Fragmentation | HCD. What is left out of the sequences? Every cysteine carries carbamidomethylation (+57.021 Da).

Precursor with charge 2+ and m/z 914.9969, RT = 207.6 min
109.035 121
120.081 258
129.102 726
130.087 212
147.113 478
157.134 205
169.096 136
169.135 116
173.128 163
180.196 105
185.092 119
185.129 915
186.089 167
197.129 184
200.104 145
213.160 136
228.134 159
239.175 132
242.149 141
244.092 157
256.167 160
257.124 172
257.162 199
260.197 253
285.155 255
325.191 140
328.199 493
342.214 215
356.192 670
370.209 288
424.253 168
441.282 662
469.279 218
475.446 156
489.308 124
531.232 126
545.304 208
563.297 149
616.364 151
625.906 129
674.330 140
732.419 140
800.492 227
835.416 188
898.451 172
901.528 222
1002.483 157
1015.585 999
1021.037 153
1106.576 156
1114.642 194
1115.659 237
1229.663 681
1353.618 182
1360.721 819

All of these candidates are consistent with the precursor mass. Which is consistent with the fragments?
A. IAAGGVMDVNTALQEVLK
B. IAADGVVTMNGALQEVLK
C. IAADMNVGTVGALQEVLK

Select A (IAAGGVMDVNTALQEVLK).

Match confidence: very high
Identified fragments: 129.102 y1-H2O, 130.087 y1-NH3, 147.113 y1, 157.134 a2, 185.129 b2, 186.089 internal AGG, 200.104 internal AAG, 213.160 internal VL, 242.149 internal LQ, 256.167 b3, 257.124 internal AAGG, 260.197 y2, 285.155 internal AGGV, 342.214 a5, 370.209 b5, 441.282 a6, 469.279 b6, 616.364 y5, 800.492 y7, 901.528 y8, 1015.585 y9, 1114.642 y10, 1229.663 y11, 1360.721 y12